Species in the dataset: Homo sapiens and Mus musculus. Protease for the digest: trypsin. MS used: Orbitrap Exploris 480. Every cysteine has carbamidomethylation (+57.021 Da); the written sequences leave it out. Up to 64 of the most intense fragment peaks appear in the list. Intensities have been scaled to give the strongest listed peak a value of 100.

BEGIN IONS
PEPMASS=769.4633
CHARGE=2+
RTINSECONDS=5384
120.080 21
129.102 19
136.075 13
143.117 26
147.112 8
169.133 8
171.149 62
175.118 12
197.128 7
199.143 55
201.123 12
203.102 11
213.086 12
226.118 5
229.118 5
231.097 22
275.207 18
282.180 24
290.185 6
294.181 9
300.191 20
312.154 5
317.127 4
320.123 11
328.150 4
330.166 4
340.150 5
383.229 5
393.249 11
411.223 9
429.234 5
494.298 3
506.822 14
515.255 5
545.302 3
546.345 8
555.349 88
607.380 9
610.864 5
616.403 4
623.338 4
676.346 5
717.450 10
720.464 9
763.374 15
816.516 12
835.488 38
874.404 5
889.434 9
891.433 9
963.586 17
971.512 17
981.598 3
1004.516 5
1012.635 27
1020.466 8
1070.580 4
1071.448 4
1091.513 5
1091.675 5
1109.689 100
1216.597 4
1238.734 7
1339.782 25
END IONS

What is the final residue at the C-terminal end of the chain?
Lysine, written K.

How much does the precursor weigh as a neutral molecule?
It comes to 1536.912 Da, via (m/z − 1.00728) × 2.

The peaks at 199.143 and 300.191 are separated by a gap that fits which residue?
Gap 101.048: threonine (T), residue mass 101.048.

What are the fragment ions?
147.112 is y1+ +K, 275.207 is y2+ +K, 616.403 is y5+ +LLD, 717.450 is y6+ +T, 816.516 is y7+ +V, 1012.635 is y9+ +PV, 506.822 is y9++, 1109.689 is y10+ +P, 555.349 is y10++, 1238.734 is y11+ +E, 1339.782 is y12+ +T, 199.143 is b2+ +VV, 300.191 is b3+ +T, 429.234 is b4+ +E, 623.338 is b6+ +PP, 129.102 is y1-H2O+, 1091.675 is y10-H2O+, 546.345 is y10-H2O++, 610.864 is y11-H2O++, 282.180 is b3-H2O+, 411.223 is b4-H2O+, 171.149 is a2+, 169.133 is internal PV-CO, 197.128 is internal PV, 201.123 is internal VT, 203.102 is internal TE-CO, 213.086 is internal TE-H2O, 229.118 is internal LD, 231.097 is internal TE, 294.181 is internal PPV, 312.154 is internal VTE-H2O, 328.150 is internal TEP, 330.166 is internal VTE, 393.249 is internal PPVV, 494.298 is internal PPVVT, 607.380 is internal PPVVTL

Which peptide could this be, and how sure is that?
1. VVTEPPVVTLLDKK (very strong)

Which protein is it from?
Volume-regulated anion channel subunit LRRC8E (LRRC8E, Q6NSJ5, Homo sapiens), residues 213 to 226.

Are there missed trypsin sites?
The number of missed sites is 1: after K13.

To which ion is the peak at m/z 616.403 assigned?
It is y5+ at m/z 616.403: the last 5 residues (LLDKK), charge 1+.